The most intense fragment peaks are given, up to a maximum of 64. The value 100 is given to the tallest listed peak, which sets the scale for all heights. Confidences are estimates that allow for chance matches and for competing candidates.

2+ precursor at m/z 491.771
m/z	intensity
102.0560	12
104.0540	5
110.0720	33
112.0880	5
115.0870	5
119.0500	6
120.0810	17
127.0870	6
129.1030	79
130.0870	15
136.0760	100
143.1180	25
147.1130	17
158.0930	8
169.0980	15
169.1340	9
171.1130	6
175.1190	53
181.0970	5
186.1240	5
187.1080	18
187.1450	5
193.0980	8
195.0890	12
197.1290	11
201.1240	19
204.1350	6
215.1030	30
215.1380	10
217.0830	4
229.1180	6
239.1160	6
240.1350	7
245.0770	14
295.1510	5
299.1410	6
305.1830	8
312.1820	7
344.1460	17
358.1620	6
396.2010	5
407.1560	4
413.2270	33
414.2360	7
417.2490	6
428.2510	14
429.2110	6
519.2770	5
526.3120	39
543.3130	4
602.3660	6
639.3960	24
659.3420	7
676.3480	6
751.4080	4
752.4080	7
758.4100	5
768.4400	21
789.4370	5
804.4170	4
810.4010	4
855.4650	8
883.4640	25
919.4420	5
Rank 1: VDELITHR - 99%
PTMs: none; Elemental formula: C42H71N13O14; Explained intensity: 39%; Protein match: S-(hydroxymethyl)glutathione dehydrogenase (NCU06652, Q1K6M8); Protein positions: 347-354; Observed mass: 981.527 Da
Assignments: 175.1190 y1 +R, 312.1820 y2 +H, 413.2270 y3 +T, 526.3120 y4 +I, 639.3960 y5 +L, 768.4400 y6 +E, 883.4640 y7 +D, 215.1030 b2 +VD, 344.1460 b3 +E, 158.0930 y1-NH3, 295.1510 y2-NH3, 396.2010 y3-NH3, 751.4080 y6-NH3, 187.1080 a2, 358.1620 internal DEL, 102.0560 E immonium, 110.0720 H immonium, 112.0880 R-NH3 immonium

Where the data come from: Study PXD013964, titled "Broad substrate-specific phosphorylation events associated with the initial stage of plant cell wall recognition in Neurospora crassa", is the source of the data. Sample species: Neurospora crassa. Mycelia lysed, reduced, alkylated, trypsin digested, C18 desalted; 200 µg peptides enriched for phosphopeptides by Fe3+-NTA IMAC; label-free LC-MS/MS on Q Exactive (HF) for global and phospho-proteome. Sample details: strain: FGSC 2489; genotype: wild type; medium: Vogel's salts, pre-grown on 2% sucrose; treatment: cellobiose; dose: 0.5%; time: 2 minute. Peptides were generated by digestion with trypsin.